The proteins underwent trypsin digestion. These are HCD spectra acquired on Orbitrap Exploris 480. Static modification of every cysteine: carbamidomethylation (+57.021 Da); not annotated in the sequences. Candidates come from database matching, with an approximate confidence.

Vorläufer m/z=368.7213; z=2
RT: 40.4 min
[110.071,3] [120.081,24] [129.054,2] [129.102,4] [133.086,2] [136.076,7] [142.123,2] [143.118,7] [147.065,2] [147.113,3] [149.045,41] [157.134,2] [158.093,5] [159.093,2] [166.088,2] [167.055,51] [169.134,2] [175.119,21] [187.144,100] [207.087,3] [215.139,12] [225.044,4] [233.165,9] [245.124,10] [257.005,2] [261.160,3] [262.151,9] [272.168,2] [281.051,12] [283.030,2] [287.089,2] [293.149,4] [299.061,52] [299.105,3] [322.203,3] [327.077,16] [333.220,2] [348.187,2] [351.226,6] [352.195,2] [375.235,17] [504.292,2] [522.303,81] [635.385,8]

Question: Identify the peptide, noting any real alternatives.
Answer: TLIGHVP 0.85

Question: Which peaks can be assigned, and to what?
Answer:
| m/z | ion |
|---|---|
| 110.071 | imm. H |
| 187.144 | a2 |
| 215.139 | b2 |
| 352.195 | y3 |
| 504.292 | b5-H2O |
| 522.303 | b5 |
| 635.385 | y6 |

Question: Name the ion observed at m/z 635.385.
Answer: At m/z 635.385: y6, corresponding to the last 6 residues (LIGHVP), charge 1+.

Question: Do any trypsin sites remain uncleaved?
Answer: Zero missed sites.